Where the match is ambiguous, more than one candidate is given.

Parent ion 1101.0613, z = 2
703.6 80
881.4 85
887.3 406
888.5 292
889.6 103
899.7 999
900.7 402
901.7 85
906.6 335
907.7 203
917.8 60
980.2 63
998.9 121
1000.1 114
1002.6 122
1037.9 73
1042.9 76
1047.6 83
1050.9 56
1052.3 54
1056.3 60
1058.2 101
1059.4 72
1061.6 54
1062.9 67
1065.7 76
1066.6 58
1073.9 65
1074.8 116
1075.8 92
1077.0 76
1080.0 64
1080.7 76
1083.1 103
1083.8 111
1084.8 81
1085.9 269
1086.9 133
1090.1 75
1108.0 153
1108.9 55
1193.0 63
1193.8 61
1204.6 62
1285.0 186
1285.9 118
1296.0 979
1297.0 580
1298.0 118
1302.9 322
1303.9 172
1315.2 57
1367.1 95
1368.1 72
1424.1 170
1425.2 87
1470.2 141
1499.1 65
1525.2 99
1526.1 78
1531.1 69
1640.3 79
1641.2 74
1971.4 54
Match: GM(diox)EVIDTGAPLSVPVGEATLGR, probability 0.35
Observed mass: 2200.108 Da
Explained peaks: y7 703.6, y9 899.7, y9 isotope 900.7, b9 906.6, b9 isotope 907.7, y19-H2O^2+ 917.8, y10 998.9, y11 1085.9, y11 isotope 1086.9, b13-H2O 1285.0, b13-H2O isotope 1285.9, y13 1296.0, y13 isotope 1297.0, b13 1302.9, b13 isotope 1303.9, y14 1367.1, y14 isotope 1368.1, y15 1424.1, y15 isotope 1425.2, b15 1499.1, y16 1525.2, y16 isotope 1526.1

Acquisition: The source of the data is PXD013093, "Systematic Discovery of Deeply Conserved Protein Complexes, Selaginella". The sample under study is from Selaginella moellendorffii. Sample conditions: run type: fraction series; material: green tissue; extract: native protein extract, size exclusion chromatography; fraction: SEC fraction 04. Digestion protease: trypsin. Spectra were acquired on Orbitrap Fusion Lumos. Fragment m/z values are accurate only to about 0.5.